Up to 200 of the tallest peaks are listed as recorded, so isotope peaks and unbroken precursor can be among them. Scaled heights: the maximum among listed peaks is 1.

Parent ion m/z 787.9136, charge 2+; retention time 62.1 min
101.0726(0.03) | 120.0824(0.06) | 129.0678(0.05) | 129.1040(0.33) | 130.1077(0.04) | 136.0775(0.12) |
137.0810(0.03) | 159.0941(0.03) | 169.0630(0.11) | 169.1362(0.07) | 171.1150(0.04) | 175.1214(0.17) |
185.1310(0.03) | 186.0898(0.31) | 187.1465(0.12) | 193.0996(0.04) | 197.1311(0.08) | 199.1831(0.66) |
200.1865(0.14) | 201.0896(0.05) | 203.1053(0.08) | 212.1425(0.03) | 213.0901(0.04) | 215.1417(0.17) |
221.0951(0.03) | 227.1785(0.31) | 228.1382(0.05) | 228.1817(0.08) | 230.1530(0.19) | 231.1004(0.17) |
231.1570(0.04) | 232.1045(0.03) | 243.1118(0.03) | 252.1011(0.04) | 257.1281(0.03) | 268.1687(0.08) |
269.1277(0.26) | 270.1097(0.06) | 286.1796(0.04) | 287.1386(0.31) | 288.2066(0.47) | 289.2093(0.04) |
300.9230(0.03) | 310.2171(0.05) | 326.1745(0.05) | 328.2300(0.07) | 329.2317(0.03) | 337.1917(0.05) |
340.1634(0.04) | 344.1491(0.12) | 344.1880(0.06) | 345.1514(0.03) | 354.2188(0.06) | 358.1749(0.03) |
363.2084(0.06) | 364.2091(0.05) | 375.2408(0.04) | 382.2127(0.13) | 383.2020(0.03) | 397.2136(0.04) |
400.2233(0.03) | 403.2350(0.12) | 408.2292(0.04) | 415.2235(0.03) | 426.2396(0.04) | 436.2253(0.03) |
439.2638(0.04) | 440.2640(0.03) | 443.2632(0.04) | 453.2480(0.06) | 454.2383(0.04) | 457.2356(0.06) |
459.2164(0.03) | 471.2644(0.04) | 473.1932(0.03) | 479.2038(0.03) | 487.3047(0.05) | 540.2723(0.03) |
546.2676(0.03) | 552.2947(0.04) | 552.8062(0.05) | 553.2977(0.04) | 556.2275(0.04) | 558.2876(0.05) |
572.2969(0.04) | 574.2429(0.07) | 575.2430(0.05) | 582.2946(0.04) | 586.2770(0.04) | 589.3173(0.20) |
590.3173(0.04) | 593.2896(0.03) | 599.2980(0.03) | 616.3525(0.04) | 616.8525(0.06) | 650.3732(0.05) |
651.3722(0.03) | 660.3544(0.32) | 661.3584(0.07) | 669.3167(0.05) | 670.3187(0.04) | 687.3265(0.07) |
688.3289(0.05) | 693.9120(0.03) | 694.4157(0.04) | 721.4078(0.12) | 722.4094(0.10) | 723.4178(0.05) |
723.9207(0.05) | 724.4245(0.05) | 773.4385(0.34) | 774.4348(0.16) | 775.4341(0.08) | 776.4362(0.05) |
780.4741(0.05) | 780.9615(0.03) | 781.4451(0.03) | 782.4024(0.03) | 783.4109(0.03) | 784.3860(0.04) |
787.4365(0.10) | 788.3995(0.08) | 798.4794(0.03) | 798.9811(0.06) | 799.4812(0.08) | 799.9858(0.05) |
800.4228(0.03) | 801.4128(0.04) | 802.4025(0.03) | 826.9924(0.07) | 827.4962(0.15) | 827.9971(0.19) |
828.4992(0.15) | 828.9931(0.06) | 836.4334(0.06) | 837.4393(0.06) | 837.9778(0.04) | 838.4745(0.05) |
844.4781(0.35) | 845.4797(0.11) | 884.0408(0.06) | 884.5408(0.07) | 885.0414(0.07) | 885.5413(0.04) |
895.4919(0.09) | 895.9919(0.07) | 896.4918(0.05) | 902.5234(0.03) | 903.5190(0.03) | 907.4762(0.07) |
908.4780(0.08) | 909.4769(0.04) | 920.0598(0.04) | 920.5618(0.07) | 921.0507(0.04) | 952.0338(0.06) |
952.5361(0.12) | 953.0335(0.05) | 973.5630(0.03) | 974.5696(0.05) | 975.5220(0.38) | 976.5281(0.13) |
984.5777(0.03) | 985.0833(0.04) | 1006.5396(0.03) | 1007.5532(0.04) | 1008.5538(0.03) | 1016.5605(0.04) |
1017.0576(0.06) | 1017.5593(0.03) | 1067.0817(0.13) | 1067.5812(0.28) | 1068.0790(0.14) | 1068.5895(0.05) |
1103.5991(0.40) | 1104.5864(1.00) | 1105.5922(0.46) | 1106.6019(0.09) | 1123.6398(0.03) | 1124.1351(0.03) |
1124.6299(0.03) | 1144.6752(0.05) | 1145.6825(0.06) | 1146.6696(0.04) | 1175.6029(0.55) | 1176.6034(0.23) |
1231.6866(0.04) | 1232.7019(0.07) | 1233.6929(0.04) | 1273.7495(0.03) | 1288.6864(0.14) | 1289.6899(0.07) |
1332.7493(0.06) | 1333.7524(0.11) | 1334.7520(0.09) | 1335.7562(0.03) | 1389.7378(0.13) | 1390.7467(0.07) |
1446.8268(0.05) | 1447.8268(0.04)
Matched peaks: 101.0726 is Imm-Q, 159.0941 is Imm-W, 169.0630 is b2-NH3, 175.1214 is y1, 186.0898 is b2, 268.1687 is internal-TLA-H2O, 269.1277 is b3-H2O, 270.1097 is b3-NH3, 286.1796 is internal-TLA, 287.1386 is b3, 288.2066 is y2, 289.2093 is y2+i, 382.2127 is b4-H2O, 400.2233 is b4, 403.2350 is y3, 415.2235 is internal-TLAE, 453.2480 is b5-H2O, 454.2383 is b5-NH3, 471.2644 is b5, 582.2946 is b6-H2O, 589.3173 is y4, 590.3173 is y4+i, 660.3544 is y5, 661.3584 is y5+i, 773.4385 is y6, 774.4348 is y6+i, 775.4341 is y6+2i, 776.4362 is y6+3i, 844.4781 is y7, 845.4797 is y7+i, 975.5220 is y8, 976.5281 is y8+i, 1175.6029 is y10, 1176.6034 is y10+i, 1288.6864 is y11, 1289.6899 is y11+i, 1389.7378 is y12, 1390.7467 is y12+i
Best match: GQTLAEMALAWDLR
Est. probability: 0.99
Alternatives: none in contention
Elemental formula: C69H111N19O21S; Monoisotopic mass: 1573.7923 Da; Intensity explained: 33%; Precursor neutral mass: 1573.813 Da; Order taken from the database: G1-Q2

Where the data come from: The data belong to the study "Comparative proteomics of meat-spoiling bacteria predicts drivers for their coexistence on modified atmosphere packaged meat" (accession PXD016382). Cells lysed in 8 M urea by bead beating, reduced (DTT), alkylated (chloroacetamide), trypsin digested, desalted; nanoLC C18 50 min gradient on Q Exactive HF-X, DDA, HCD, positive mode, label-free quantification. Experimental condition: material: bacterial cells; medium: meat simulation medium; time: exponential growth phase. Enzyme used for proteolysis: trypsin. Instrument: Q Exactive HF-X (fragmentation by HCD).